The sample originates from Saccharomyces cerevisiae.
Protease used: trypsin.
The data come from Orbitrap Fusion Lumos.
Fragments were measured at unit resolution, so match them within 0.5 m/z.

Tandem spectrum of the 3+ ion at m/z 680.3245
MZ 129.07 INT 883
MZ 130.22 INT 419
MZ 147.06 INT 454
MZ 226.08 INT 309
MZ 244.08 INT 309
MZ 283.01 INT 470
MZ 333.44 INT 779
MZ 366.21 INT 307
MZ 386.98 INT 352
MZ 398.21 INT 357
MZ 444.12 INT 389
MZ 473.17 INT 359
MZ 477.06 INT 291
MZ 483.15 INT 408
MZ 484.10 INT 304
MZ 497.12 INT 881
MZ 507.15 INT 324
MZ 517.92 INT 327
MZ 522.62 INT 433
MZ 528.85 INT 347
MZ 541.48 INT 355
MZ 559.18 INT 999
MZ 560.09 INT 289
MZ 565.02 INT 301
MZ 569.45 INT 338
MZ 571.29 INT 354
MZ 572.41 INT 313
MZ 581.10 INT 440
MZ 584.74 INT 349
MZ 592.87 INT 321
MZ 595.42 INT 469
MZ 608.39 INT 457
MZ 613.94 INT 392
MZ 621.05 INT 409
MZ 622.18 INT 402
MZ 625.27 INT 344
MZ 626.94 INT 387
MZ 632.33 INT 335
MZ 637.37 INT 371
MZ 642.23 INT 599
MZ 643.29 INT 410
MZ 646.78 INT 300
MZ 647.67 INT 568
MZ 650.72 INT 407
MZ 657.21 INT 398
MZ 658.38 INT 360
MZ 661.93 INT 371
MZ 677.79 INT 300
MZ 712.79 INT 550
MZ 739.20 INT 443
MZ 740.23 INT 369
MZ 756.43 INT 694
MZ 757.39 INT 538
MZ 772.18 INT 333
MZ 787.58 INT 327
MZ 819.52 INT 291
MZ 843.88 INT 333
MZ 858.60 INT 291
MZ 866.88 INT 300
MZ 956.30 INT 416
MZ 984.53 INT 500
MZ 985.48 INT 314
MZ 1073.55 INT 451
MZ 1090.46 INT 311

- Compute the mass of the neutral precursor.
  Neutral mass = 3 × (m/z − 1.00728) = 2037.952 Da.

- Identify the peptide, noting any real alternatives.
  KMPVSNVIDVSET[Phospho]PEGEK, high, 95%; or KMPVSNVIDVS[Phospho]ETPEGEK, very low, 5%

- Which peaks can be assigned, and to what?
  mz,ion
559.18,y5+
129.07,y1-H2O+
756.43,b7+
642.23,y11++
647.67,p-H3PO4+++
984.53,b9+
147.06,y1+
956.30,y8+
740.23,y6+
985.48,b9+ isotope
560.09,y5+ isotope

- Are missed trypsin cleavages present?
  The sequence shows 1: after K1.